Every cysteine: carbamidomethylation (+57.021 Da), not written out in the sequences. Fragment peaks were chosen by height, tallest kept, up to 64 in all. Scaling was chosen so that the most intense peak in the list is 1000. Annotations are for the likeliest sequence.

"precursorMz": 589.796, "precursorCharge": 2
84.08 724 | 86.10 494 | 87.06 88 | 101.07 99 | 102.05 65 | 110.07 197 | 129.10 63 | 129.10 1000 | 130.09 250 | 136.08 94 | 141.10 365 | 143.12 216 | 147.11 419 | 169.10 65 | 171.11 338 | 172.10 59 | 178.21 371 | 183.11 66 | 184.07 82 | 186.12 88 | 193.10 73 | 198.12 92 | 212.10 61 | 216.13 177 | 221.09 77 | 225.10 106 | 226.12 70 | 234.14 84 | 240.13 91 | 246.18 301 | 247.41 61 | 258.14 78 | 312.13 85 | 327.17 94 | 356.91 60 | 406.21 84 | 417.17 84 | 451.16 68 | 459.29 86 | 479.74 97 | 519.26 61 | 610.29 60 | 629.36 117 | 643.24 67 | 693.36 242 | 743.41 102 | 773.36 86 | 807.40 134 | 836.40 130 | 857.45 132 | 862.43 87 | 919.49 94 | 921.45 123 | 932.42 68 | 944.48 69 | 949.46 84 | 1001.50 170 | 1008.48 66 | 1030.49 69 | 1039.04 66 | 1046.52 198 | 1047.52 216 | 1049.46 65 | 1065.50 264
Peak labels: [(147.11, "y1 +K"), (246.18, "y2 +V"), (459.29, "y4 +NV"), (693.36, "y6 +SM(ox)"), (807.40, "y7 +N"), (921.45, "y8 +N"), (1008.48, "y9 +S"), (1065.50, "y10 +G"), (171.11, "b2 +LG"), (258.14, "b3 +S"), (129.10, "y1-H2O"), (130.09, "y1-NH3"), (629.36, "y6-CH4SO"), (743.41, "y7-CH4SO"), (857.45, "y8-CH4SO"), (944.48, "y9-CH4SO"), (1001.50, "y10-CH4SO"), (240.13, "b3-H2O"), (143.12, "a2"), (84.08, "immonium K-NH3"), (86.10, "immonium L/I"), (87.06, "immonium N")]
Candidate: LGSNNSM(ox)NVVK
Assignment confidence: 0.99
PTMs: oxidation on M7 | Formula: C47H83N15O18S | Monoisotopic mass: 1177.5761 Da | Share of listed intensity explained: 56% | Bond coverage: 8 of 10 | Precursor neutral mass: 1177.577 Da

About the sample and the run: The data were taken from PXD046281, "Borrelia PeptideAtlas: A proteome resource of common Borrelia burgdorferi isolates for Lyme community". Origin (species): Borreliella burgdorferi. Experimental condition: run type: fraction series; strain: B31-5A4; extract: total proteome, high pH reversed-phase fractionation; fraction: fraction 12.